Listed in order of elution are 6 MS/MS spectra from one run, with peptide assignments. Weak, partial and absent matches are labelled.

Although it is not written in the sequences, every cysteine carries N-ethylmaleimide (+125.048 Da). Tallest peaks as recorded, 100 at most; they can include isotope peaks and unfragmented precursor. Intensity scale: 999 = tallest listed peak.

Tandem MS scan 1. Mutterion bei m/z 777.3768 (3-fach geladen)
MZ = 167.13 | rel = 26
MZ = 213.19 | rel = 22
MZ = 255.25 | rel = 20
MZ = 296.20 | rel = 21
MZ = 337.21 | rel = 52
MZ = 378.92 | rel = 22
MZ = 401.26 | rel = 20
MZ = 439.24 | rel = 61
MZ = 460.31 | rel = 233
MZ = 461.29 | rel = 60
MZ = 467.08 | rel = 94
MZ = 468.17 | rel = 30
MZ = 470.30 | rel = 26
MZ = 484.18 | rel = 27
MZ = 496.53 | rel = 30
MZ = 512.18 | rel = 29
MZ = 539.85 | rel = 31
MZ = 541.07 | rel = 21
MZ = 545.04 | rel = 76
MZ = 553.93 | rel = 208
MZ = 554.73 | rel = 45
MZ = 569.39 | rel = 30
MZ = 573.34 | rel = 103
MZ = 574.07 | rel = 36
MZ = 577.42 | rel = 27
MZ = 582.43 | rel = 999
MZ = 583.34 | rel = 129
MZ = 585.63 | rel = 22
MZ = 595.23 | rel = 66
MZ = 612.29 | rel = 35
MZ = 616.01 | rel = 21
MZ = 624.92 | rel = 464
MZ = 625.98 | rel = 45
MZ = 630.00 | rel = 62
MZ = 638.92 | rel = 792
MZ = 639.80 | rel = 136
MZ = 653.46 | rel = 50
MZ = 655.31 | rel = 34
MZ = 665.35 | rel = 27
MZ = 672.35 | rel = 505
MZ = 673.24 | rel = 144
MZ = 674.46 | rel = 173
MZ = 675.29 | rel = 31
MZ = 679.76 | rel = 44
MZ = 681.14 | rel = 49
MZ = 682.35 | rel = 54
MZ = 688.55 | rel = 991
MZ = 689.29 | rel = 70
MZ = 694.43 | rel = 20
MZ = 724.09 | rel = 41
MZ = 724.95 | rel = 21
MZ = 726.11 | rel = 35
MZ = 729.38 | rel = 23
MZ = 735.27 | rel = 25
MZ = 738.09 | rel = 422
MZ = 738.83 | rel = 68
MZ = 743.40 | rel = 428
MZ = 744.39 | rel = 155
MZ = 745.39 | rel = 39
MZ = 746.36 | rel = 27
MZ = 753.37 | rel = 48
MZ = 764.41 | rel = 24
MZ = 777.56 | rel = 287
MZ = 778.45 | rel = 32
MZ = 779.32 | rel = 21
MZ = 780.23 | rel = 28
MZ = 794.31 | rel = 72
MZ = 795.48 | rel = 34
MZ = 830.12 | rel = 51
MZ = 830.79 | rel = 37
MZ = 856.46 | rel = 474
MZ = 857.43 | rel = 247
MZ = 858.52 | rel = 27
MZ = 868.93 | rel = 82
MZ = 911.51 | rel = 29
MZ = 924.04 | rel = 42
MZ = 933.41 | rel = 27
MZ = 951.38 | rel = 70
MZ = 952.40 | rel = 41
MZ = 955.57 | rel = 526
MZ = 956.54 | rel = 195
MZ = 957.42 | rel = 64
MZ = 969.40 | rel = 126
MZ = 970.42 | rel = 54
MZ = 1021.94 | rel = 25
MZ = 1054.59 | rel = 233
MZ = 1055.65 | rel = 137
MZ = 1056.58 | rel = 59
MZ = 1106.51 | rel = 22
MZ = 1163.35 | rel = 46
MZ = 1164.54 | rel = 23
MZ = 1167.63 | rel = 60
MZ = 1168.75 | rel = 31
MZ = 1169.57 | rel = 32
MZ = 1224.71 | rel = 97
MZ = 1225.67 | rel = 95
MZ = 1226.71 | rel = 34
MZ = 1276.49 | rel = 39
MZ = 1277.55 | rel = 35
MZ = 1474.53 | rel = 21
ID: no confident match
Observed mass: 2329.109 Da

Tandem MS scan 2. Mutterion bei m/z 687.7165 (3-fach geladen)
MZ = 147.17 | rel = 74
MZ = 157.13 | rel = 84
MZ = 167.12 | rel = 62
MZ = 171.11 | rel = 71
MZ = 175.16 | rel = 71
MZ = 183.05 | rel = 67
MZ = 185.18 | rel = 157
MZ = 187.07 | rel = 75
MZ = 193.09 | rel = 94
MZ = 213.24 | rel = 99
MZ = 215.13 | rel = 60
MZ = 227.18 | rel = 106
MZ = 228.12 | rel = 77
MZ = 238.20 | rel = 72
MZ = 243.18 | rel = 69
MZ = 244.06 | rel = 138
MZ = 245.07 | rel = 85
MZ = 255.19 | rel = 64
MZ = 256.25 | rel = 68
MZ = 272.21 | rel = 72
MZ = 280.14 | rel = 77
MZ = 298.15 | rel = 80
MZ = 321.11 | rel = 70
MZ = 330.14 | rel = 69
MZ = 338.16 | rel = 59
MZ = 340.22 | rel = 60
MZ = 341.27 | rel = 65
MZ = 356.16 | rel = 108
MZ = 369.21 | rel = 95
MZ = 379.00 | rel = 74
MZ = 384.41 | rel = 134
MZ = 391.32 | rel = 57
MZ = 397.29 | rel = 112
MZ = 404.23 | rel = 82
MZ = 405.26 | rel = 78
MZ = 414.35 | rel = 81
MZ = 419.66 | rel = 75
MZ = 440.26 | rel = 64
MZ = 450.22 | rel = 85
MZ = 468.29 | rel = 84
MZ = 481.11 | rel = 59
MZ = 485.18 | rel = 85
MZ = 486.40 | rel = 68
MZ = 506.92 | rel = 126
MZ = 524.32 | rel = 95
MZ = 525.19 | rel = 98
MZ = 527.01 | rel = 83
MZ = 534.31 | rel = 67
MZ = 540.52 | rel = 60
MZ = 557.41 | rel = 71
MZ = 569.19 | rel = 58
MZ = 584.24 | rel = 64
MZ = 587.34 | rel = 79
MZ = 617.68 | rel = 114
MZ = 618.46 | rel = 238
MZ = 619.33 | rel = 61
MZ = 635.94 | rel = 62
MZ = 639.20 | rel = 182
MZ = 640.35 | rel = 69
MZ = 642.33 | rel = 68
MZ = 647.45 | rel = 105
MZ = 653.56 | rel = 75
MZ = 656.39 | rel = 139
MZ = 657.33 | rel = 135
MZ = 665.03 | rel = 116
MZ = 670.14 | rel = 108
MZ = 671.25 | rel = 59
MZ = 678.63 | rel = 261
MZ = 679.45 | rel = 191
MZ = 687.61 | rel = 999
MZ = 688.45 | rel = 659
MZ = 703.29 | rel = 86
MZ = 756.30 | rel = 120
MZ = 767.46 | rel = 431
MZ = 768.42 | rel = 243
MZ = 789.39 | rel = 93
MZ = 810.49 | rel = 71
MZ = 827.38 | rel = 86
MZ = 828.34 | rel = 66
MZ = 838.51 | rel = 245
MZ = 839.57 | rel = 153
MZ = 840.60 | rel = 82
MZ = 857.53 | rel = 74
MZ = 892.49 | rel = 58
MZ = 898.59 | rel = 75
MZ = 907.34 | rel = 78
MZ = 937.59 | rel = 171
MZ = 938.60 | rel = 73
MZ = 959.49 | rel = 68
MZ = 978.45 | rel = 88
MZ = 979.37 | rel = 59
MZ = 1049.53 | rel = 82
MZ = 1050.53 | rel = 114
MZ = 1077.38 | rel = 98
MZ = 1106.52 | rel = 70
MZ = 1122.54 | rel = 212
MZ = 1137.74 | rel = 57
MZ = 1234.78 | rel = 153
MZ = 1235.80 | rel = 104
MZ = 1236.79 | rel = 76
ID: [+42.0106]-QGQETAVAPSLVAPALNKPK (probable)
Calculated mass: 2060.1266 Da; Backbone bonds with an ion: 11 of 19; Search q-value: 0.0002; Organism: Homo sapiens; Observed mass: 2060.128 Da; Stretches of unproven order: G2-Q3, T5-V7, S10-L11, P14-K18
Fragment annotation:
147.17: y1
171.11: b1
244.06: y2
338.16: b3-18
356.16: b3
384.41: y7(2+)
468.29: y4-18
485.18: b4
653.56: y13(2+)
756.30: b7
767.46: y7
768.42: y7 iso1
827.38: b8
838.51: y8
839.57: y8 iso1
937.59: y9
938.60: y9 iso1
1106.52: b11-18
1137.74: y11
1234.78: y12
1235.80: y12 iso1

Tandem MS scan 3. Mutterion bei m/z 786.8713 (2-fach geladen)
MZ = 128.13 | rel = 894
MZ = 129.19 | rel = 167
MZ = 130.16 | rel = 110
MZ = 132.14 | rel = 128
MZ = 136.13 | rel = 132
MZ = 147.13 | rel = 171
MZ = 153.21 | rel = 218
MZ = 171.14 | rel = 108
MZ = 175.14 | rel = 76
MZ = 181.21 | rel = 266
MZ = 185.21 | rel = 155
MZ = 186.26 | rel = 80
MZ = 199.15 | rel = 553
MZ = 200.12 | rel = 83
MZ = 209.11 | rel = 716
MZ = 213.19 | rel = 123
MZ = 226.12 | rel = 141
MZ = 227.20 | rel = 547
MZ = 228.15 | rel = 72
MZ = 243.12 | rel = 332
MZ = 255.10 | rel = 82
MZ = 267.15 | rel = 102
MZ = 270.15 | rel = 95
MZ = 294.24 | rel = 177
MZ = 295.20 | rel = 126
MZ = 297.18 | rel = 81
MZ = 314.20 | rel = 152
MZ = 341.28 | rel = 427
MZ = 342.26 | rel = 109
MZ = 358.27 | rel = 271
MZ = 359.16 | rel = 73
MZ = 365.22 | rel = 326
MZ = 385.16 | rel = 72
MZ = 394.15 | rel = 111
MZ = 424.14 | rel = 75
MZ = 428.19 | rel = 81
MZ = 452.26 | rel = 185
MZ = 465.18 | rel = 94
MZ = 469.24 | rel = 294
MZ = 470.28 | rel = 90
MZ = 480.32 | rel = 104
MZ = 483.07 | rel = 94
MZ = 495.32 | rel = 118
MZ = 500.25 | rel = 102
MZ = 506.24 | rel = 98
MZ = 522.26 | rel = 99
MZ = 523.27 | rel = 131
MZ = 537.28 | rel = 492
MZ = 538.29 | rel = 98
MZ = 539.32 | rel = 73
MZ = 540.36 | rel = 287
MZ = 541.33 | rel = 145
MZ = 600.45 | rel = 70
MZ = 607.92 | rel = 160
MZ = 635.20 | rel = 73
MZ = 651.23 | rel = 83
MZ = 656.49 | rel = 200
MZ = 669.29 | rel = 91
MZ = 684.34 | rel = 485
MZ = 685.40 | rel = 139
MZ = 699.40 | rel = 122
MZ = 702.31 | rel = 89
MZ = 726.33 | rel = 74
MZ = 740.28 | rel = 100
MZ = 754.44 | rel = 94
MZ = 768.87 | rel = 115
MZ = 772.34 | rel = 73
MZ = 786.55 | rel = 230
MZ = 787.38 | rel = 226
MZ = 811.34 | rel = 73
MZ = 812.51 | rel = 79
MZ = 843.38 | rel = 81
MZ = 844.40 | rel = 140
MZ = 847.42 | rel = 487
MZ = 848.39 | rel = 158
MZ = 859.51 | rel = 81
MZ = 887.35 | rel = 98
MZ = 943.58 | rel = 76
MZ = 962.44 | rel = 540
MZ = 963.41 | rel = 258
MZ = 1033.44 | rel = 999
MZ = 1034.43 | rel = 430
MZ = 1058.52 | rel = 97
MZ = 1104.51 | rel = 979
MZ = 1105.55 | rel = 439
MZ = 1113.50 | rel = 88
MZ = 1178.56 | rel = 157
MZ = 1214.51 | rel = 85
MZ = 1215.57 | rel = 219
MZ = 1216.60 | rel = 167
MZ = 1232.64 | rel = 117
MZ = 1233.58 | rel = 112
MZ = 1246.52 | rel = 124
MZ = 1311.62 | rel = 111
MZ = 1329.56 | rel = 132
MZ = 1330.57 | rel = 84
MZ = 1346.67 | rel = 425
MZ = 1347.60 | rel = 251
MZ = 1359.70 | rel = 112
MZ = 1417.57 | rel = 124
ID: [+42.0106]-LANQAADYFGDAFK (likely)
Observed mass: 1571.728 Da
Fragment annotation:
128.13: a1
136.13: imm(Y)
147.13: y1
199.15: a2
209.11: b2-18
227.20: b2
294.24: y2
341.28: b3
365.22: y3
424.14: y7(2+)
452.26: b4-17
469.24: b4
470.28: b4 iso1
480.32: y4
522.26: b5-18
523.27: b5-17
537.28: y5
538.29: y5 iso1
540.36: b5
684.34: y6
685.40: y6 iso1
726.33: b7
847.42: y7
848.39: y7 iso1
962.44: y8
963.41: y8 iso1
1033.44: y9
1034.43: y9 iso1
1104.51: y10
1105.55: y10 iso1
1214.51: y11-18
1215.57: y11-17
1216.60: y11-17 iso1
1232.64: y11
1233.58: y11 iso1
1329.56: y12-17
1330.57: y12-17 iso1
1346.67: y12
1347.60: y12 iso1
1417.57: y13

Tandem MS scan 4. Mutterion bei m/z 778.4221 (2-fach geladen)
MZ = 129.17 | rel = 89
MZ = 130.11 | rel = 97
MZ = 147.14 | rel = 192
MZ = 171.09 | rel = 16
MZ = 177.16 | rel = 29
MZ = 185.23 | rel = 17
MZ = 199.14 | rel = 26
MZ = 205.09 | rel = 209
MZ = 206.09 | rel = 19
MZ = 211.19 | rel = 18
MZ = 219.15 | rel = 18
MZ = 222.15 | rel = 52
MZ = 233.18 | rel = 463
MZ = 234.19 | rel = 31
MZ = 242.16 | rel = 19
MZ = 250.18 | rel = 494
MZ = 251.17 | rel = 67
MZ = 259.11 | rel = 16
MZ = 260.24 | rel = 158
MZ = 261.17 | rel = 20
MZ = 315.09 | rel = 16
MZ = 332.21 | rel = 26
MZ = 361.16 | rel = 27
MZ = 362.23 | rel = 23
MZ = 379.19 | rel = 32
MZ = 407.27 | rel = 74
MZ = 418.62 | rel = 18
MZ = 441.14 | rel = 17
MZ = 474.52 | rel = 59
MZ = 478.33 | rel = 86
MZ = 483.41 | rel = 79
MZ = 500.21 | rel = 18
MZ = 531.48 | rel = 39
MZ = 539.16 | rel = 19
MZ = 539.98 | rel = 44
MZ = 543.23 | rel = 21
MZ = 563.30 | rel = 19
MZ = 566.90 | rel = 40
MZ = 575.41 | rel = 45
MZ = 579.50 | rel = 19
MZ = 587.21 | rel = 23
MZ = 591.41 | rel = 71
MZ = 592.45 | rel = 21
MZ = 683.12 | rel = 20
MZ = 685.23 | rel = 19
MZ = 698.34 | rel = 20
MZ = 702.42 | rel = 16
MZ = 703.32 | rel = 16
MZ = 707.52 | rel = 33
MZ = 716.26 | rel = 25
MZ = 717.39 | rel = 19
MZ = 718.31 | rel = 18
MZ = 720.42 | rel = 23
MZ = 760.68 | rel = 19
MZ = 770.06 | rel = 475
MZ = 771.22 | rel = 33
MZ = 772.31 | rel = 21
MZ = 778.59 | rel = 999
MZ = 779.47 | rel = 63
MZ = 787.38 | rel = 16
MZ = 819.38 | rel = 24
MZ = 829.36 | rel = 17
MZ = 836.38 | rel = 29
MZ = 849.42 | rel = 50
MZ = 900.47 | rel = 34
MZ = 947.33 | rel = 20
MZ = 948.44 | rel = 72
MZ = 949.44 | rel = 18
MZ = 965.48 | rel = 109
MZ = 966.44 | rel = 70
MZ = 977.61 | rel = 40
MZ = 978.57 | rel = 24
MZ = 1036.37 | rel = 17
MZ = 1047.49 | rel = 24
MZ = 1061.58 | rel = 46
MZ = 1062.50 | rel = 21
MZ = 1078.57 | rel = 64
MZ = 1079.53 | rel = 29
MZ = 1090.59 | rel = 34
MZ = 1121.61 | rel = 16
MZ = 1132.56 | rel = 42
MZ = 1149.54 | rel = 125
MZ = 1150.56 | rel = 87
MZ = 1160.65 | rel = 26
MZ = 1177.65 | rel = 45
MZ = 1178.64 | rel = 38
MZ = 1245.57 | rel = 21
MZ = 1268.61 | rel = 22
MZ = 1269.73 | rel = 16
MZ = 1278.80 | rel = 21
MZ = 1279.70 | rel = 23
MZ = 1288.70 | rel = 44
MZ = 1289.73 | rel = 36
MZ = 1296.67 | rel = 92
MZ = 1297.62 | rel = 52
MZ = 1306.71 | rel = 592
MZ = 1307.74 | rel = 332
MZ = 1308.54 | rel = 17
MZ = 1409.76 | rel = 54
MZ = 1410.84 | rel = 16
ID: unassigned
Observed mass: 1554.830 Da

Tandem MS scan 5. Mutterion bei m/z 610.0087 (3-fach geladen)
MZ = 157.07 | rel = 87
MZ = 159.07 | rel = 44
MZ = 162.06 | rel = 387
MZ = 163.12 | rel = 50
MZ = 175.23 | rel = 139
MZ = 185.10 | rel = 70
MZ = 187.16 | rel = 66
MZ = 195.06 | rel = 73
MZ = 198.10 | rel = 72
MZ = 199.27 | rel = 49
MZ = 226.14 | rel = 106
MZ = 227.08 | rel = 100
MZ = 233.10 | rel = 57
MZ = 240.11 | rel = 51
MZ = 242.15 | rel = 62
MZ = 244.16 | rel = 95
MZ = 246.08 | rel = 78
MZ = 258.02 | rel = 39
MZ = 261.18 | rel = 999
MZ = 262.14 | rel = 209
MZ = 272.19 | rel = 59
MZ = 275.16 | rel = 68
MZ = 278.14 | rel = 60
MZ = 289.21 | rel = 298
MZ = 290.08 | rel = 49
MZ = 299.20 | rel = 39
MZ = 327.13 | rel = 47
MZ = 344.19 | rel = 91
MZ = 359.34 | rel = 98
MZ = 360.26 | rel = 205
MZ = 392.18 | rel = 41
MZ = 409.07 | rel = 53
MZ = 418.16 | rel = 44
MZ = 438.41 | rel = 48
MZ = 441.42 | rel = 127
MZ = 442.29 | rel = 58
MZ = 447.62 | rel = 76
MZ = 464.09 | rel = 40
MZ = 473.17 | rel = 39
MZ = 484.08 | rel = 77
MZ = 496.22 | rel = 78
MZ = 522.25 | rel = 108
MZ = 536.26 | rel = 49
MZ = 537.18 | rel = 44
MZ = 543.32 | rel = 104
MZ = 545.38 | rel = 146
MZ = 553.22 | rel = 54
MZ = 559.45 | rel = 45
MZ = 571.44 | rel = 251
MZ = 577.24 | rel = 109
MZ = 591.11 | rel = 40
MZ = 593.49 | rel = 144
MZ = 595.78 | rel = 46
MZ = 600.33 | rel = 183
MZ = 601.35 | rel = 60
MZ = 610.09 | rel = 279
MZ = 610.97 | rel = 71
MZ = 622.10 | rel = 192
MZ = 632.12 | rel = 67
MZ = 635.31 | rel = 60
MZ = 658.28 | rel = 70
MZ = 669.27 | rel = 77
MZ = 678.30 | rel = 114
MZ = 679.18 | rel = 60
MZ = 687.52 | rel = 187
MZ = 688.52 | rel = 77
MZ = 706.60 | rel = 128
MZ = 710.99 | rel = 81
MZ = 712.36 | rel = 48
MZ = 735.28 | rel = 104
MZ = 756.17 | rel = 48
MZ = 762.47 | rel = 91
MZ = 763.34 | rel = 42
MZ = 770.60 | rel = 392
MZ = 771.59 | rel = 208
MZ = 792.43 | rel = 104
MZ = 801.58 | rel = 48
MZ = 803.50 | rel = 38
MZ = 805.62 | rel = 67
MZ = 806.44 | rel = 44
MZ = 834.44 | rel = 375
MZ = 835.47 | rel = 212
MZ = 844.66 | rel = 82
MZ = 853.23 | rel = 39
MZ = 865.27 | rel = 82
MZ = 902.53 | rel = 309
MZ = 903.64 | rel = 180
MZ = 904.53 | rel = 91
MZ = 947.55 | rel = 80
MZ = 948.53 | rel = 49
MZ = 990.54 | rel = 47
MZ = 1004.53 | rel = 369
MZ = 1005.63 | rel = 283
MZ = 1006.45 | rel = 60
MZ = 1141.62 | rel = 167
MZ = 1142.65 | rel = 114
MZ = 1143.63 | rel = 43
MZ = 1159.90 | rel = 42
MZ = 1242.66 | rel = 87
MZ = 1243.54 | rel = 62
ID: [+26.0157]-VYAILTHGIFSGPAISR (likely)
Observed mass: 1827.004 Da
Fragment annotation:
157.07: y1-18
175.23: y1
244.16: y2-18
261.18: a2
262.14: y2
289.21: b2
344.19: y7(2+) or b6(2+)
360.26: b3
441.42: b8(2+)
543.32: y5
571.44: y11(2+) or b10(2+)
600.33: y6
601.35: y6 iso1
622.10: y12(2+)
678.30: y13(2+)
687.52: y7 or b6
735.28: y14(2+)
770.60: y15(2+)
834.44: y8
835.47: y8 iso1
947.55: y9
948.53: y9 iso1
1004.53: y10
1005.63: y10 iso1
1141.62: y11 or b10
1242.66: y12
1243.54: y12 iso1

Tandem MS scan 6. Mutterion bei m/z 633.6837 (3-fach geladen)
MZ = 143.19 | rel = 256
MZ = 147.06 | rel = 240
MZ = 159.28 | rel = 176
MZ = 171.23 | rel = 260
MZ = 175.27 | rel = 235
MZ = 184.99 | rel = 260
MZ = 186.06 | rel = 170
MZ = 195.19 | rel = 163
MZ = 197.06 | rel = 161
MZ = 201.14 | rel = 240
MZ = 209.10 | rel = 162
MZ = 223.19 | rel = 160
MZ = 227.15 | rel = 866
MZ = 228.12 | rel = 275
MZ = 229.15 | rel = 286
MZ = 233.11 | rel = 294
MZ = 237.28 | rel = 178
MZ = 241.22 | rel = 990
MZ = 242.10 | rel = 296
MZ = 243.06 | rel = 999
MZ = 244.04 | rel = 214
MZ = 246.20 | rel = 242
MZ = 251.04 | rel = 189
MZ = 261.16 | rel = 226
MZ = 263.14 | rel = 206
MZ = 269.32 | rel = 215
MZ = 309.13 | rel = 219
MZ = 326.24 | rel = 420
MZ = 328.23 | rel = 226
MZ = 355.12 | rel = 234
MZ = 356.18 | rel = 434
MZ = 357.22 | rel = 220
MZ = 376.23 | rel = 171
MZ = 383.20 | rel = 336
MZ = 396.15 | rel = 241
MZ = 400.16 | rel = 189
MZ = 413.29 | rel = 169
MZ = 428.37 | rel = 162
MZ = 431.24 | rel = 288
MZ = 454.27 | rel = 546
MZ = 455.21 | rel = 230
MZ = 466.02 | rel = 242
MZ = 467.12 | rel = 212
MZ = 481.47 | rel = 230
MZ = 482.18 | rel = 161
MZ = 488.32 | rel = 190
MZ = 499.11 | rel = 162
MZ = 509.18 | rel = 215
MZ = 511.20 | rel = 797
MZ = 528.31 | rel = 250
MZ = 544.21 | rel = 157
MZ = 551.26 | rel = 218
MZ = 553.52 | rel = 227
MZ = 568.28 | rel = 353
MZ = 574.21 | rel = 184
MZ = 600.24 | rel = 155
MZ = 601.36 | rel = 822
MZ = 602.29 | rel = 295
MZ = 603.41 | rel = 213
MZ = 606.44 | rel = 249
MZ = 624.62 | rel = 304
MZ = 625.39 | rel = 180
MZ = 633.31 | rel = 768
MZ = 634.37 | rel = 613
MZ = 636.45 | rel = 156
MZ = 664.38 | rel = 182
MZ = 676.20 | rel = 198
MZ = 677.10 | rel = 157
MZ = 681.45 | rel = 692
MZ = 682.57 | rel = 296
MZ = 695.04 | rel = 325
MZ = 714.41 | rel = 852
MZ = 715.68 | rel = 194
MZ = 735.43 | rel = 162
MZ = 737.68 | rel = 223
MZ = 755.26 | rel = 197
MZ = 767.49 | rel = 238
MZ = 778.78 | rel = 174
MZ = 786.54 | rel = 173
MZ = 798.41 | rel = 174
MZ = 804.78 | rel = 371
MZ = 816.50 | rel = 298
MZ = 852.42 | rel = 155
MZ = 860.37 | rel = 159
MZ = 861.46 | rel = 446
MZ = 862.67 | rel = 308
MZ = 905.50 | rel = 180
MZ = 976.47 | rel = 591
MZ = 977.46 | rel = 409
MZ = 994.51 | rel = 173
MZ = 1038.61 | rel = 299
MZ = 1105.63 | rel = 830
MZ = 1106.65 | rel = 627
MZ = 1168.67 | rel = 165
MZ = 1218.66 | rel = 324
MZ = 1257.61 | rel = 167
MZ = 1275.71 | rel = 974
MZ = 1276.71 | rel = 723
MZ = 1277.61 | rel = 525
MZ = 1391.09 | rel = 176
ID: [+42.0106]-LLGGQIGLEDFIFAHVK (possible); else [+42.0106]-LLGGQLGLEDFIFAHVK (possible)
The sequence fits with Ile and with Leu.
Observed mass: 1898.029 Da
Fragment annotation under the best match:
147.06: y1
229.15: y2-17
241.22: a2
246.20: y2
269.32: b2
326.24: b3
383.20: y3 or b4
431.24: y7(2+)
454.27: y4
455.21: y4 iso1
511.20: b5
553.52: y9(2+)
601.36: y5
602.29: y5 iso1
664.38: b7-17
681.45: b7
682.57: b7 iso1
695.04: y12(2+)
714.41: y6
861.46: y7
905.50: b9-18
976.47: y8
977.46: y8 iso1
1038.61: b10
1105.63: y9
1106.65: y9 iso1
1218.66: y10
1275.71: y11
1276.71: y11 iso1

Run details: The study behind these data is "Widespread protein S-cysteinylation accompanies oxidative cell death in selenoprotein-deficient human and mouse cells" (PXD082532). Organisms in this study: Homo sapiens and Mus musculus. The study asks whether disrupting selenocysteine metabolism upstream of GPX4 drives oxidative cell death, measuring protein S-cysteinylation. PSTK-knockout human HT-1080 cells and Txnrd1-knockout mouse Pfa1 cells were treated with or without buthionine sulfoximine to deplete glutathione, in the presence of liproxstatin-1, and cysteinylated, NEM-capped and unmodified cysteines were quantified in the same run. In situ TCA precipitation, lysis with NEM thiol blocking, acetone re-precipitation, in-gel trypsin digestion; C18 nanoLC 130-min gradient, Orbitrap Fusion Lumos with FAIMS (-40/-55/-70 V), DDA with HCD and ion-trap MS2. Sample conditions: extract: in-gel tryptic digest. Digestion was done with trypsin. Acquisition: HCD on Orbitrap Fusion Lumos. Low-resolution MS/MS; allow 0.5 m/z on fragment masses.